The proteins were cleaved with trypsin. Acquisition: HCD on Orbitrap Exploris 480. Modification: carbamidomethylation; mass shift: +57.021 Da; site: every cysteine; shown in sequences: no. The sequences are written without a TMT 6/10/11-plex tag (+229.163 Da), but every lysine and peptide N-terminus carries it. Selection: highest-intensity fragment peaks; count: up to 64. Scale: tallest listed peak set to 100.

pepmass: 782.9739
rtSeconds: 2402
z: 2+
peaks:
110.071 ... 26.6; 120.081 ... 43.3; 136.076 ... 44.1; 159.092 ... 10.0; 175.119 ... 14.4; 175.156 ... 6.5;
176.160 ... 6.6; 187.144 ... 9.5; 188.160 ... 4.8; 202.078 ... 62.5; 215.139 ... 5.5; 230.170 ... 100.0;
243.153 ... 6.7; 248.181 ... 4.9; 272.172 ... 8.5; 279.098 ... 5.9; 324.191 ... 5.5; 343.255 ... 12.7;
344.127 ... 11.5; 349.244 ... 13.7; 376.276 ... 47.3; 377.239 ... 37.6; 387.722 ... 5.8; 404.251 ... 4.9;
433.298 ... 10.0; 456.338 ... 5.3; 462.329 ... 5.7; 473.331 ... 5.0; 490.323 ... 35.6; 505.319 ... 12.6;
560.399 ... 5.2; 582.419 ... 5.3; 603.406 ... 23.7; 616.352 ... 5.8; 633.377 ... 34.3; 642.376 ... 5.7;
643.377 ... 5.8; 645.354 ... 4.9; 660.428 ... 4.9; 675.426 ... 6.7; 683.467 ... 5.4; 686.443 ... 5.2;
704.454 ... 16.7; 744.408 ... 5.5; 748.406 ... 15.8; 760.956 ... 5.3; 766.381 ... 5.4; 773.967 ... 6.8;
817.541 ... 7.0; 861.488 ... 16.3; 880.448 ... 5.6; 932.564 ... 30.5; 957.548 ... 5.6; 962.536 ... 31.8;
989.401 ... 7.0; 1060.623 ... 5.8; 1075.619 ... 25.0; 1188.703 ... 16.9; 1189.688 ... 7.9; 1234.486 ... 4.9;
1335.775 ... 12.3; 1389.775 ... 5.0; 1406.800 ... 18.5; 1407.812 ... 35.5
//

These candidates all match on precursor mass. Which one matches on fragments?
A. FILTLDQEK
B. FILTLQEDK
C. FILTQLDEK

Answer: A
For the b and y ions, the match counts are 15 for A, 12 for B and 12 for C.

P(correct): 99%
Peak identities: 120.08 -> immonium F, 187.14 -> internal LT-CO, 215.14 -> internal LT, 230.17 -> intact tag, 349.24 -> a1, 376.28 -> y1, 377.24 -> b1, 462.33 -> a2, 490.32 -> b2, 505.32 -> y2, 603.41 -> b3, 616.35 -> y3-NH3, 633.38 -> y3, 686.44 -> b4-H2O, 704.45 -> b4, 748.41 -> y4, 773.97 -> precursor-H2O 2+, 817.54 -> b5, 861.49 -> y5, 932.56 -> b6, 962.54 -> y6, 1060.62 -> b7, 1075.62 -> y7, 1188.70 -> y8